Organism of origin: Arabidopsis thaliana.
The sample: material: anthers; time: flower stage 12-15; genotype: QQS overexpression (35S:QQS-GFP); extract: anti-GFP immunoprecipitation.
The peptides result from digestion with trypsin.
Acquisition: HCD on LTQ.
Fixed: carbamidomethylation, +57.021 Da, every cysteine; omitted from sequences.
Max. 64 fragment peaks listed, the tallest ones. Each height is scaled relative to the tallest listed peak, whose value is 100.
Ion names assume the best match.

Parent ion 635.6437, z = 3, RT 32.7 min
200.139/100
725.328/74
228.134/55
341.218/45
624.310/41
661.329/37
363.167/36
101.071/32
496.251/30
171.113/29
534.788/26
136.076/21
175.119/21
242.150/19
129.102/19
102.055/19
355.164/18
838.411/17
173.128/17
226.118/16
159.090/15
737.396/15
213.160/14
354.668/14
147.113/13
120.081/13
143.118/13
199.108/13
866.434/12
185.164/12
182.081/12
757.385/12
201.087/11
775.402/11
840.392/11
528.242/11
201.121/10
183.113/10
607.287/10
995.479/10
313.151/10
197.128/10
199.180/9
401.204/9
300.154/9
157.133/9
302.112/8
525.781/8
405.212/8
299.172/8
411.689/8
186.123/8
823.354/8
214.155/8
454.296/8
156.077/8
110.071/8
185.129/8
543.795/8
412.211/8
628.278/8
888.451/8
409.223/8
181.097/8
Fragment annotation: 147.113 -> y1 +K | 628.278 -> y5 | 725.328 -> y6 +P | 363.167 -> y6^2 | 838.411 -> y7 +L | 228.134 -> b2 +NI | 299.172 -> b3 +A | 528.242 -> b5 +DN | 840.392 -> b8 +PTN | 129.102 -> y1-H2O | 661.329 -> y6-CH4SO | 607.287 -> b6-H2O | 823.354 -> b8-NH3 | 200.139 -> a2 | 300.154 -> internal IAD | 313.151 -> internal NPT | 341.218 -> internal VQL | 101.071 -> imm Q | 136.076 -> imm Y
Sequence: NIADNPTNVQLPGM(ox)YNK
Probability: 0.99
Mods: oxidation on M14; Precursor error: -0.3 ppm; Share of listed intensity explained: 47%; Backbone bonds with an ion: 8 of 16; Cleavage: one end was not made by the enzyme; Residues whose order the peaks leave open: N1-I2, D4-N5, P6-N8, V9-Q10, G13-N16